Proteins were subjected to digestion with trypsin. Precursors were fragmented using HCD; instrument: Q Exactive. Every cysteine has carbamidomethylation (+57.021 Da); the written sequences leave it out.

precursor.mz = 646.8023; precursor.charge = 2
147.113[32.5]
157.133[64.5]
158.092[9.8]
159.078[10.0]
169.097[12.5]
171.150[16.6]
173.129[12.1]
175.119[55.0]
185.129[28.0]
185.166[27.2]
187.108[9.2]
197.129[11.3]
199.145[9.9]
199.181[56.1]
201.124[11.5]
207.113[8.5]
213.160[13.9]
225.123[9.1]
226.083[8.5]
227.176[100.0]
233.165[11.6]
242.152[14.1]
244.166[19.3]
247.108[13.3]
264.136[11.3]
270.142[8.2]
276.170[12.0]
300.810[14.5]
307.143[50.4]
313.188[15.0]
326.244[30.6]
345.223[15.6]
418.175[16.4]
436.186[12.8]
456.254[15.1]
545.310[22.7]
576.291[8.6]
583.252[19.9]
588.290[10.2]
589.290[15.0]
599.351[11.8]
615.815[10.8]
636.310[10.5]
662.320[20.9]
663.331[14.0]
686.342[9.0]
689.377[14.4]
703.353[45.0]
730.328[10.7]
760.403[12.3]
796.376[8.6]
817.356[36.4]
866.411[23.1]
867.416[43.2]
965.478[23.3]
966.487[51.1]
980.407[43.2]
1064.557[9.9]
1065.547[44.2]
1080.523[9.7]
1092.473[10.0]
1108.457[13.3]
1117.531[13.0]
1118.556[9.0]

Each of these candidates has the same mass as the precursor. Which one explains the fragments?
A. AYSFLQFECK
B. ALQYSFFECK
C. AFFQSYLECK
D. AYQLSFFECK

Option B: ALQYSFFECK. Matched ions (b and y): 4 for A, 10 for B, 3 for C and 6 for D.

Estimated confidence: 99%
Explained peaks: y1 at 147.11 | a2 at 157.13 | b2 at 185.13 | y2 at 307.14 | b3 at 313.19 | y3-H2O at 418.18 | y3 at 436.19 | y4 at 583.25 | y5 at 730.33 | y6 at 817.36 | y7 at 980.41 | y8 at 1108.46